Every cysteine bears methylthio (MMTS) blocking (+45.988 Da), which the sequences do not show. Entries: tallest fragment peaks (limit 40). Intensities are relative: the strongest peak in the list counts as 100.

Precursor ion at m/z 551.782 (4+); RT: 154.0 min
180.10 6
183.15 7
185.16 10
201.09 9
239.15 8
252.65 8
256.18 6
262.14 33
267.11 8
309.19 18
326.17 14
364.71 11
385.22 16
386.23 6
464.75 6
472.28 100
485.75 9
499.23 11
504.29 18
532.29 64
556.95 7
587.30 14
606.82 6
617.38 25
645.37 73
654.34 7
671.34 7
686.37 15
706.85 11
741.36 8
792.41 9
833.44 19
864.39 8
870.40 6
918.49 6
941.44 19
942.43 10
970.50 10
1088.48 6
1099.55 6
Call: VREFLM[+15.9949]AEIEHFVDPLDK [0.99]
Molecular formula: C100H154N24O30S
Measured neutral mass: 2203.099 Da
Residues the ladder does not order: V1-R2, P15-L16, D17-K18
Identified fragments:
472.28	y4
645.37	b5
532.29	b4
262.14	y2
617.38	a5
833.44	y7
504.29	a4
385.22	b3
686.37	y6
326.17	DPL internal
587.30	y5
706.85	y12++
499.23	HFVD internal
970.50	y8
485.75	y8++
201.09	AE internal
792.41	b6
239.15	b2-NH3
267.11	EH internal
671.34	y11++
606.82	y10++
256.18	b2
1099.55	y9

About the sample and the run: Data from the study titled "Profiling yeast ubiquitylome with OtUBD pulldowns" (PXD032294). Organism of origin: Saccharomyces cerevisiae. Experimental condition: material: whole cell lysate, affinity pulldown eluate; medium: YPD; time: mid-exponential phase. The protein sample was treated with trypsin for digestion. What were the spectra measured on? Q Exactive.